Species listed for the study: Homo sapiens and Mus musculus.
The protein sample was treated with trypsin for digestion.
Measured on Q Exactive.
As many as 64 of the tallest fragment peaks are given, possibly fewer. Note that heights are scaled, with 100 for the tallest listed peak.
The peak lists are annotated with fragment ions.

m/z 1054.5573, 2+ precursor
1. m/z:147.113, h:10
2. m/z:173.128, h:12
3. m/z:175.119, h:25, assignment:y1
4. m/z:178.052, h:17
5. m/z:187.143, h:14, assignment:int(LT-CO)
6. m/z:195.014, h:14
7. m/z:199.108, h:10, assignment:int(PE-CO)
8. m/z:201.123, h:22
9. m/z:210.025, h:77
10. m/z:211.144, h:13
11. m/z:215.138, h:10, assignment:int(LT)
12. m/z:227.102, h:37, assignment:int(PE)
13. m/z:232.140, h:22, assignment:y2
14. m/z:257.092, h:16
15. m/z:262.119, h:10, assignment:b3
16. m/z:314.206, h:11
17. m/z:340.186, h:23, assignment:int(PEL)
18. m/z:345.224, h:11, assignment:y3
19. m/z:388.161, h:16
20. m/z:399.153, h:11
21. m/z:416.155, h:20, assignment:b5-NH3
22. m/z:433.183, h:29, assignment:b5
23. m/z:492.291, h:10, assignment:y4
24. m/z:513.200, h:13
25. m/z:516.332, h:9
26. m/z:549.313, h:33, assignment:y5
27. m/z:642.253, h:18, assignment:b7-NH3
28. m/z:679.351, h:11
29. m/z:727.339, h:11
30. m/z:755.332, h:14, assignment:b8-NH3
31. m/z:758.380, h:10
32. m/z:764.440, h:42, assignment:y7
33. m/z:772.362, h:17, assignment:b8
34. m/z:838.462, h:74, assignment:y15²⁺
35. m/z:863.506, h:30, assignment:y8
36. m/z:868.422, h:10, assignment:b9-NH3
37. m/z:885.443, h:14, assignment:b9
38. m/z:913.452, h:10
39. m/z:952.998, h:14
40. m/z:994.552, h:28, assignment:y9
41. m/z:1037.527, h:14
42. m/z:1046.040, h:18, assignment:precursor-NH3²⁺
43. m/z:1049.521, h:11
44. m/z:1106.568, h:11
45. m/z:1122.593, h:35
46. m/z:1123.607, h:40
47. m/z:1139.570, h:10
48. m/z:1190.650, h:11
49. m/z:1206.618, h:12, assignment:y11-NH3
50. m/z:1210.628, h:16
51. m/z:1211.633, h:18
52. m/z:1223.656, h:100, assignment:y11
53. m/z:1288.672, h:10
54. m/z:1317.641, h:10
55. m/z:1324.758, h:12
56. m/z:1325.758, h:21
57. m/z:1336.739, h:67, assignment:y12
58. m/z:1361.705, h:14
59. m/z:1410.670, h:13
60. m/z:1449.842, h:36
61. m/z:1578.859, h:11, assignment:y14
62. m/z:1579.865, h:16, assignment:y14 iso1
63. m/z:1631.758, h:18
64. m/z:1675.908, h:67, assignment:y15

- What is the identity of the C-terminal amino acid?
  R (arginine).

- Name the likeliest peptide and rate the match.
  FGGGNPELLTQMVSKGFLGR
How sure: fairly confident

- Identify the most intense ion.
  Assignment for m/z 1223.656: y11, i.e. the last 11 residues (TQMVSKGFLGR), charge 1+.

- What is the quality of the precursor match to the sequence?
  With a calculated m/z of 1054.5515, the error comes to +5.5 ppm.

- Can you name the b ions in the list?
  b3, b5, b8 and b9.

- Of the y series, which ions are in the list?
  y1, y2, y3, y4, y5, y7, y8, y9, y11, y12, y14 and y15.